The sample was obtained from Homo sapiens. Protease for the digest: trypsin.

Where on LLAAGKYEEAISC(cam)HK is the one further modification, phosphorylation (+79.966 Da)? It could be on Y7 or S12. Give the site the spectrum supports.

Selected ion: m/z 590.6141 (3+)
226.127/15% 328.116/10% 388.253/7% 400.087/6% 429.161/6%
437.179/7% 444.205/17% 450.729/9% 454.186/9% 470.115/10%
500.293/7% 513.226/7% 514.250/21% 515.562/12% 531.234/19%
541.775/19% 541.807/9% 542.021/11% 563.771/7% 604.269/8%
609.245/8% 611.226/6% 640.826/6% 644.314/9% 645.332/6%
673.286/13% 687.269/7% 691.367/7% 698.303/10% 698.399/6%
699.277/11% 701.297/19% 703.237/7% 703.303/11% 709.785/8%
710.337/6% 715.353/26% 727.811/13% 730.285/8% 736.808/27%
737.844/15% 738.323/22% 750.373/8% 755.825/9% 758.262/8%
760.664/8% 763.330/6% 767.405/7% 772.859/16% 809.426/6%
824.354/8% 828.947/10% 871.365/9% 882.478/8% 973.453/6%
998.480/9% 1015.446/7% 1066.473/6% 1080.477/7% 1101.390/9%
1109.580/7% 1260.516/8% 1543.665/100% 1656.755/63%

The modification lies on Y7, hence LLAAGKY(ph)EEAISC(cam)HK. On the basis of y4 at 531.234, y5 at 644.314 and y6 at 715.353, the site that fits is Y7, not S12.

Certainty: 99%
Identified fragments:
y3: 444.205
y4: 531.234
y5: 644.314
y6: 715.353
y8: 973.453
y11++: 701.297
y12++: 736.808
y13: 1543.665
y14: 1656.755
b10++: 563.771
y4-H2O: 513.226
y12-H2O++: 727.811
y13-H2O++: 763.330